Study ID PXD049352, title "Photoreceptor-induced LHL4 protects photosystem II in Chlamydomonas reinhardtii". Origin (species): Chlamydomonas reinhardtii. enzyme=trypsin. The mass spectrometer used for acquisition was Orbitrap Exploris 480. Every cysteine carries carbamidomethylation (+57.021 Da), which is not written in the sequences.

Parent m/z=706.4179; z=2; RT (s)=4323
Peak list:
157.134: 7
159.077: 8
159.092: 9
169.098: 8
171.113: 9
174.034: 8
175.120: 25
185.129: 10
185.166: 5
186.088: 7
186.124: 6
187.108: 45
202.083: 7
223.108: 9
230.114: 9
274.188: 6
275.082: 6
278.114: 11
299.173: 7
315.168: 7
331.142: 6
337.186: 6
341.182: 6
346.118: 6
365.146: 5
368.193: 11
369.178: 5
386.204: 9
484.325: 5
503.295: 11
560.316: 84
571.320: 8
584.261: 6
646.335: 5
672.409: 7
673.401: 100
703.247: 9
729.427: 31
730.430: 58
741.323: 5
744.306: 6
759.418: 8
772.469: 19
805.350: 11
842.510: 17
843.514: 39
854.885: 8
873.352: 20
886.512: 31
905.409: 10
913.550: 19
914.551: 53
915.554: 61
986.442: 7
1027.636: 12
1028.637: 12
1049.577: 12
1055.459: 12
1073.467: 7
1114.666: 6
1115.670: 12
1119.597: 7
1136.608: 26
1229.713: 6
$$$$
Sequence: LANSLALGTSPIVR (almost certain)
Modified residues: none
Mass error: +1.3 ppm
Bonds covered: 10 of 13
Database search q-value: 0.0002
Neutral mass: 1410.821 Da
Labelled peaks: a2 at 157.134 | y1 at 175.120 | b2 at 185.129 | y2 at 274.188 | b3 at 299.173 | b4-H2O at 368.193 | b4-NH3 at 369.178 | b4 at 386.204 | y4 at 484.325 | y6 at 672.409 | y7 at 729.427 | y8 at 842.510 | y9 at 913.550